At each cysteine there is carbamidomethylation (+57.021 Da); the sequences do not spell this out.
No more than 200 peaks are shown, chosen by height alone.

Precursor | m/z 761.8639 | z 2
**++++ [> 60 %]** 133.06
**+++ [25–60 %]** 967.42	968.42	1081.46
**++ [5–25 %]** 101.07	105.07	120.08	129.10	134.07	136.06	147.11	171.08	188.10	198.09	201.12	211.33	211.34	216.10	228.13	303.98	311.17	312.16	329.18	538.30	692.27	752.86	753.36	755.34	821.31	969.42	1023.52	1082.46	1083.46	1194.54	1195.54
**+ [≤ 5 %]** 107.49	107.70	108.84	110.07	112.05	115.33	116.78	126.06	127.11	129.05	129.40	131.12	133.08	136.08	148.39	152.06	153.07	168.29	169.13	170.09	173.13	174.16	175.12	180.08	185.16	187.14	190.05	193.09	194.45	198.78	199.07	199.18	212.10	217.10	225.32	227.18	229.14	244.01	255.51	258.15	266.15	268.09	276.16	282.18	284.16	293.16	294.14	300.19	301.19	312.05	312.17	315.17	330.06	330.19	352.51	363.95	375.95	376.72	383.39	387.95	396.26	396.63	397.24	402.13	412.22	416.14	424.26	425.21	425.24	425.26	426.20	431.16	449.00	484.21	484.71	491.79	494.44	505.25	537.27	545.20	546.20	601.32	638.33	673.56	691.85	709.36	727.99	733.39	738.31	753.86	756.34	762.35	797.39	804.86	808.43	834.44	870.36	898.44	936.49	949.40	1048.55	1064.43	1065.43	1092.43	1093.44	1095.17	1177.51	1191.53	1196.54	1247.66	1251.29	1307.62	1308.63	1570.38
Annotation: 147.11 -> y1 +K; 276.16 -> y2 +E; 537.27 -> y4 +NF; 755.34 -> y5 +W[+31.9898]; 870.36 -> y6 +D; 967.42 -> y7 +P; 484.21 -> y7²⁺; 1081.46 -> y8 +N; 1194.54 -> y9 +I; 1307.62 -> y10 +I; 216.10 -> b2 +QS; 329.18 -> b3 +I; 129.10 -> y1-H2O; 258.15 -> y2-H2O; 738.31 -> y5-NH3; 949.40 -> y7-H2O; 1064.43 -> y8-NH3; 1177.51 -> y9-NH3; 198.09 -> b2-H2O; 199.07 -> b2-NH3; 311.17 -> b3-H2O; 312.16 -> b3-NH3; 424.26 -> b4-H2O; 425.24 -> b4-NH3; 538.30 -> b5-H2O; 101.07 -> a1; 188.10 -> a2; 301.19 -> a3; 752.86 -> precursor-H2O²⁺; 173.13 -> internal-SI-CO; 199.18 -> internal-II-CO; 201.12 -> internal-SI; 212.10 -> internal-NP; 227.18 -> internal-II; 228.13 -> internal-IN; 431.16 -> internal-PDW[+31.9898]; 545.20 -> internal-NPDW[+31.9898]; 692.27 -> internal-PDW[+31.9898]NF; 821.31 -> internal-PDW[+31.9898]NFE; 120.08 -> F immonium; 217.10 -> b2 iso1; 312.17 -> b3-H2O iso1; 330.19 -> b3 iso1; 425.26 -> b4-H2O iso1; 484.71 -> y7²⁺ iso1; 753.36 -> precursor-H2O²⁺ iso1; 753.86 -> precursor-H2O²⁺ iso2; 756.34 -> y5 iso1; 968.42 -> y7 iso1; 969.42 -> y7 iso2; 1082.46 -> y8 iso1; 1083.46 -> y8 iso2; 1195.54 -> y9 iso1; 1196.54 -> y9 iso2; 1308.63 -> y10 iso1
Top hit: QSIINPDW[+31.9898]NFEK [90%]
PTMs: dioxidation on W8 | Intensity explained: 53% | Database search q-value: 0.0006 | Source protein: Vesicle-fusing ATPase (Nsf, P46460) | Order not shown by the fragments: Q1-S2, N9-F10

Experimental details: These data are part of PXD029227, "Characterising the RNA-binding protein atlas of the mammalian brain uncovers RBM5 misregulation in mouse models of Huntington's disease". Source organism: Mus musculus. Recorded for this sample: material: brain hemisphere dissociated cells; genotype: wild type (R6/2 littermate); treatment: not cross-linked; extract: oligo(dT) pull-down of RNA-bound peptides; method: Q Exactive HF, C18 nanoLC, DDA. Proteolysis was carried out with trypsin. Frag. method: HCD.